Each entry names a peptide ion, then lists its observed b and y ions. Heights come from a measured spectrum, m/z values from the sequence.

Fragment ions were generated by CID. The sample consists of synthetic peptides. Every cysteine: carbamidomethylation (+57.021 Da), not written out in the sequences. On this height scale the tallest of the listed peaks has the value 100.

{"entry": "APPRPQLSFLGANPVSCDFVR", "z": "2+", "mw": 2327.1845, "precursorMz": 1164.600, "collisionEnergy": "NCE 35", "mzs": [421.256,422.251,519.304,536.283,647.362,675.370,696.313,760.446,783.345,847.478,882.414,953.978,979.467,994.547,1028.010,1032.028,1077.544,1080.555,1093.510,1107.631,1129.081,1221.568,1235.690,1334.652,1349.732,1446.785,1481.721,1545.854,1568.753,1632.886,1681.837,1792.916,1809.895,1906.948,1907.943], "intensities": [30,6,1,3,2,1,2,2,5,2,1,1,24,6,1,21,3,49,9,12,9,18,9,10,34,3,9,14,15,4,8,3,4,55,100], "label": ["y3","b4","b5","y4","b6","b13²⁺","y5","b7","y6","b8","y7","y17²⁺","y8","b9","b19²⁺","y18²⁺","b20²⁺","y19²⁺","y9","b10","y20²⁺","y11","b12","y12","b13","b14","y13","b15","y14","b16","y15","b17","y16","y17","b18"]}

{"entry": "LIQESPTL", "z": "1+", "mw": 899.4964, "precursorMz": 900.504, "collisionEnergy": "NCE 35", "mzs": [330.202,355.234,417.234,484.277,546.277,571.309,668.361,674.336,769.409,787.420], "intensities": [14,7,16,9,4,100,4,21,24,4], "label": ["y3","b3","y4","b4","y5","b5","b6","y6","b7","y7"]}

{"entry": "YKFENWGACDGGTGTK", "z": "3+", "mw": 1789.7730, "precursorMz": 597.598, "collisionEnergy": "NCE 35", "mzs": [232.129,248.160,292.166,305.182,318.153,341.663,398.169,406.230,433.687,434.703,439.234,462.198,463.251,498.732,520.273,555.238,568.277,578.748,612.259,635.299,636.261,664.772,676.780,682.320,693.283,743.806,750.315,772.317,795.330,814.362,822.841,866.367,868.399,923.389,925.420,996.457,1156.488], "intensities": [1,2,17,5,2,2,70,4,22,13,6,24,21,36,45,45,17,19,13,75,42,4,4,16,3,3,34,3,100,12,7,27,28,33,15,25,1], "label": ["y5²⁺","y2","b2","y3","y7²⁺","b5²⁺","y8²⁺","y4","y9²⁺","b6²⁺","b3","y10²⁺","y5","b8²⁺","y6","y11²⁺","b4","b9²⁺","y12²⁺","y7","b10²⁺","b11²⁺","y13²⁺","b5","b12²⁺","b13²⁺","y14²⁺","b14²⁺","y8","y15²⁺","b15²⁺","y9","b6","y10","b7","b8","b9"]}

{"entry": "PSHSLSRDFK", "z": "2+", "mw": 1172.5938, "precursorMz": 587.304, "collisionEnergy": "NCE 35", "mzs": [294.181,322.151,409.183,440.717,495.262,514.251,522.267,538.778,565.309,609.299,652.341,765.425,852.457,880.427,989.516,1027.496,1076.548], "intensities": [47,4,5,9,40,21,8,21,16,3,11,15,27,100,3,12,1], "label": ["y2","b3","b4","b8²⁺","y8²⁺","b9²⁺","b5","y9²⁺","y4","b6","y5","y6","y7","b8","y8","b9","y9"]}

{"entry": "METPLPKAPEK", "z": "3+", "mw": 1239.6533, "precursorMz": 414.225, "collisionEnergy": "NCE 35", "mzs": [147.113,261.090,335.200,362.138,373.208,391.742,399.215,440.269,444.245,483.260,490.792,547.781,555.314,572.275,669.328,879.530], "intensities": [3,22,7,4,2,3,2,27,3,1,100,7,98,3,11,2], "label": ["y1","b2","y6²⁺","b3","y3","y7²⁺","b7²⁺","y8²⁺","y4","b9²⁺","y9²⁺","b10²⁺","y10²⁺","b5","b6","y8"]}

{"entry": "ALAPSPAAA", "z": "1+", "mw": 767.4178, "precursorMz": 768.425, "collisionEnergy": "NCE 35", "mzs": [329.182,353.218,416.214,440.250,513.267,537.303,584.304,608.340,679.377,697.388], "intensities": [27,3,2,3,100,3,31,26,49,3], "label": ["y4","b4","y5","b5","y6","b6","y7","b7","b8","y8"]}